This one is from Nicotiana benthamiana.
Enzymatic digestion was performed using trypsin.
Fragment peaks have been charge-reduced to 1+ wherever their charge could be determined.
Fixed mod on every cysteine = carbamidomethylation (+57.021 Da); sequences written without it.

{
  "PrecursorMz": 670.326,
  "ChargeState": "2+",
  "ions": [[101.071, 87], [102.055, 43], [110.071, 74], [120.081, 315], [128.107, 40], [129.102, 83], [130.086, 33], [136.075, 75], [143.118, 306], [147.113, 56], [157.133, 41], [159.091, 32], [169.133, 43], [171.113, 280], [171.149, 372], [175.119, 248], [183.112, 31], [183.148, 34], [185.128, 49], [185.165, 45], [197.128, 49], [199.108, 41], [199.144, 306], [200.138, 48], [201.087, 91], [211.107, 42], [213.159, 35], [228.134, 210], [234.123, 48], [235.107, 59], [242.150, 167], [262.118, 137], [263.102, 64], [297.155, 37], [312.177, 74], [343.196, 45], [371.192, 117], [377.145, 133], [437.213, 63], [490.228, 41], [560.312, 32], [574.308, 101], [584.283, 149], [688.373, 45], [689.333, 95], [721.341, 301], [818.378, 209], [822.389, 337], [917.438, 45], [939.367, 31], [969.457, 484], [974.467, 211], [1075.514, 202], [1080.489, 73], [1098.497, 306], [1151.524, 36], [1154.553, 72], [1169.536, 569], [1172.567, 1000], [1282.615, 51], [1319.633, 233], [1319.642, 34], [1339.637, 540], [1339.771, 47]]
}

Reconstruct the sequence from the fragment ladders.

The 2+ precursor ion, m/z 670.326, has neutral mass 1338.637 Da.

In the y series, reading runs from the C-terminus and begins at water plus a proton (19.018):
y1 175.119: +156.101 = R
y3 437.213: +262.094 = a mass that would fit D + F, or M + M
y4 584.283: +147.070 = F
y5 721.341: +137.058 = H
y6 822.389: +101.048 = T
y7 969.457: +147.068 = F
y8 1098.497: +129.040 = E
y9 1169.536: +71.039 = A
y10 1282.615: +113.079 = L/I
Delta (MH+ - last y): 57.03 = G

b series, N-terminal residue first, counted from a proton (1.007):
b2 171.113: +170.106 = a mass that would fit A + V, or G + L/I
b3 242.150: +71.037 = A
b4 371.192: +129.042 = E

From these steps alone: GLAEFTHF<gap 262.094>R. L = Leu or Ile.

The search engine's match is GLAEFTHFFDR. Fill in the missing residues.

Gap 262.094 -> FD (262.095)
Peptide mass: 1338.636 Da (calculated).

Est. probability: 99%
Labelled peaks: 102.055 [Imm-E]; 110.071 [Imm-H]; 120.081 [Imm-F]; 143.118 [a2]; 157.133 [int(LA-28)]; 171.113 [b2]; 175.119 [y1]; 185.128 [int(LA)]; 201.087 [int(AE)]; 235.107 [int(FD-28)]; 242.150 [b3]; 263.102 [int(FD)]; 343.196 [a4]; 371.192 [b4]; 437.213 [y3]; 584.283 [y4]; 721.341 [y5]; 822.389 [y6]; 969.457 [y7]; 1080.489 [y8-18]; 1098.497 [y8]; 1151.524 [y9-18]; 1169.536 [y9]; 1282.615 [y10]; 1339.637 [parent]